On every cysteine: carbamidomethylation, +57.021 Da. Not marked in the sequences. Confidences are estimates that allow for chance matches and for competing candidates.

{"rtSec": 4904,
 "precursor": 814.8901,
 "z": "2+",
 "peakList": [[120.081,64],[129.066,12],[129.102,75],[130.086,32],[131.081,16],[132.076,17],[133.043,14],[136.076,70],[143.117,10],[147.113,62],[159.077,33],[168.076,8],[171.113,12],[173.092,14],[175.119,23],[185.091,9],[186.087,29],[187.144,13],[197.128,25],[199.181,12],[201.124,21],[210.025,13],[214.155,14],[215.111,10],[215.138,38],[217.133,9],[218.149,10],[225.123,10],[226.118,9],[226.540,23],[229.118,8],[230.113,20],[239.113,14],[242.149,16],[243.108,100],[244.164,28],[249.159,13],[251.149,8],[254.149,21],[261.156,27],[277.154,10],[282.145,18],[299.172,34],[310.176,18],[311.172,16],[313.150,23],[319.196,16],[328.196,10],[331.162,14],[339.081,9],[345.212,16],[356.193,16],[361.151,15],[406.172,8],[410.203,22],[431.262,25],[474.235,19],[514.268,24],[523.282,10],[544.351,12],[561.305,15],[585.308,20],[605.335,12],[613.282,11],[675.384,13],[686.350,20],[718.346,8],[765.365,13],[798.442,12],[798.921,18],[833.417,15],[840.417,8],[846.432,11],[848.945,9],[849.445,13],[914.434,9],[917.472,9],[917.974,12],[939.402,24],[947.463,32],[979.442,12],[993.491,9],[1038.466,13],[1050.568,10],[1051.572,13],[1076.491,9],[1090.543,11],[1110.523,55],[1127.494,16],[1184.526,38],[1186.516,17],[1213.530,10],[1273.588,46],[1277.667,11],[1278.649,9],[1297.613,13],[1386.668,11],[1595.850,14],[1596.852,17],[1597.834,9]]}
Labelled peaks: y1 +K = 147.113, y2 +Y = 310.176, y4 +GF = 514.268, y5 +A = 585.308, y6 +T = 686.350, y7 +F = 833.417, y8 +N = 947.463, y8++ = 474.235, y9 +Y = 1110.523, y10 +Y = 1273.588, y11 +L = 1386.668, b3 +GGQ = 243.108, b4 +L = 356.193, y1-H2O = 129.102, y1-NH3 = 130.086, a3 = 215.111, a4 = 328.196, TAG internal = 230.113, GQL internal = 299.172, F immonium = 120.081, Y immonium = 136.076
Candidate peptides:
#1 GGQLYYNFTAGFYK 99%
Modifications: none | Mass error: -0.9 ppm | Matched intensity: 39% | Cleavages seen: 10 of 13 | Order not fixed by the main ion series: G1-Q3, G11-F12

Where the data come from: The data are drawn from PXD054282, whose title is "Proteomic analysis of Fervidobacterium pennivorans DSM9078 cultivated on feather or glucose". The analysed material came from Fervidobacterium pennivorans DSM 9078. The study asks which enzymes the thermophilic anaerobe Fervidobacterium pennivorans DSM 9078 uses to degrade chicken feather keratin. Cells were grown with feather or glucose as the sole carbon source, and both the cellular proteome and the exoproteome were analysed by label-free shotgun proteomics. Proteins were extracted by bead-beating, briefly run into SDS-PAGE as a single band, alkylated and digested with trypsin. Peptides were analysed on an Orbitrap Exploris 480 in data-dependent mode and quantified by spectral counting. Digestion was done with trypsin. Data acquired on Orbitrap Exploris 480.